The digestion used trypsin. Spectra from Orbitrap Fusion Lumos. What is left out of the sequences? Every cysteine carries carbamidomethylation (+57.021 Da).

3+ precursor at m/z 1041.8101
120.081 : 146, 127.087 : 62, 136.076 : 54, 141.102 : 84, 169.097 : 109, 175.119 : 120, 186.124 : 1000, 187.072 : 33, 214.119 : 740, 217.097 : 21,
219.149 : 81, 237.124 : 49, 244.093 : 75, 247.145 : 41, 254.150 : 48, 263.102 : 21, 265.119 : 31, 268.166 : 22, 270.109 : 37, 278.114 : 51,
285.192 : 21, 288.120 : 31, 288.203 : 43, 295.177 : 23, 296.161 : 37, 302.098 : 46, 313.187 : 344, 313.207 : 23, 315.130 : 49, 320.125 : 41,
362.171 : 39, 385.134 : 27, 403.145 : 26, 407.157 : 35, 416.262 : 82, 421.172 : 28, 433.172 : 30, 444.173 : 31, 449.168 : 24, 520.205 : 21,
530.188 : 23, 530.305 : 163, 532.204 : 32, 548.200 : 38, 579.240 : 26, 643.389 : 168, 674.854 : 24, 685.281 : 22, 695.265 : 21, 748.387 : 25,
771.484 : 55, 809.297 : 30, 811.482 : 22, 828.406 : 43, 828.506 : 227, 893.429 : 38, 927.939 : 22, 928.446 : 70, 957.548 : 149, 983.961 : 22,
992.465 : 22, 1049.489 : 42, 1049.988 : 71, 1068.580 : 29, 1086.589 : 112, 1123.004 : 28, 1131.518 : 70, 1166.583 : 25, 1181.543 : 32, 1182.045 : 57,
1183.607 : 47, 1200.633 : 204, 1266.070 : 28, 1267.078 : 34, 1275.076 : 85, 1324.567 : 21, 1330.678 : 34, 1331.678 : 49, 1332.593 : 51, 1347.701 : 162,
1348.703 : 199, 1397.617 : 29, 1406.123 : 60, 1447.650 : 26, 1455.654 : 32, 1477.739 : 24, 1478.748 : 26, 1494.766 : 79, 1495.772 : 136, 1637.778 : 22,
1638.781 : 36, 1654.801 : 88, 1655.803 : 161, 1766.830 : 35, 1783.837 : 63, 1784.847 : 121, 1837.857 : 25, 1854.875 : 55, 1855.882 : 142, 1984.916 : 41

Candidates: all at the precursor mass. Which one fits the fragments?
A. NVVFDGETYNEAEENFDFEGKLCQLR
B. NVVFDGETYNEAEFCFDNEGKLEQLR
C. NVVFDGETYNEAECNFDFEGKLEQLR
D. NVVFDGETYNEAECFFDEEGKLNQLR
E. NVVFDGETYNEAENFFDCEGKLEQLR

The answer is D, NVVFDGETYNEAECFFDEEGKLNQLR. Tally of matched b and y ions: 18 for A, 21 for B, 20 for C, 28 for D and 18 for E.

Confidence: 0.99
Fragment ions: immonium F at 120.081, immonium Y at 136.076, y1 at 175.119, a2 at 186.124, int. GE at 187.072, b2 at 214.119, int. VF-CO at 219.149, int. TY-CO at 237.124, int. NE at 244.093, int. VF at 247.145, int. TY at 265.119, int. GET-H2O at 270.109, int. YN at 278.114, a3 at 285.192, int. GET at 288.120, y2 at 288.203, b3-H2O at 295.177, b3-NH3 at 296.161, int. DGE at 302.098, b3 at 313.187, int. NEA at 315.130, int. FDG at 320.125, int. VFD at 362.171, int. DGET at 403.145, int. YNE at 407.157, y3 at 416.262, int. NEAE at 444.173, int. FDGE at 449.168, y4 at 530.305, y5 at 643.389, y11++ at 674.854, y12++ at 748.387, y6 at 771.484, y7-NH3 at 811.482, y13++ at 828.406, y7 at 828.506, y15++ at 928.446, y8 at 957.548, y16-H2O++ at 983.961, y17++ at 1049.988, y9-H2O at 1068.580, y9 at 1086.589, y18-NH3++ at 1123.004, y18++ at 1131.518, y19++ at 1182.045, y10-H2O at 1183.607, y21-H2O++ at 1266.070, y21++ at 1275.076, y11-H2O at 1330.678, y11-NH3 at 1331.678, y22++ at 1332.593, y11 at 1348.703, y23-NH3++ at 1397.617, y23++ at 1406.123, y24++ at 1455.654, y12-H2O at 1477.739, y12-NH3 at 1478.748, y12 at 1495.772, y13-H2O at 1637.778, y13-NH3 at 1638.781, y13 at 1655.803, y14-H2O at 1766.830, y14 at 1784.847, y15-H2O at 1837.857, y15 at 1855.882, y16 at 1984.916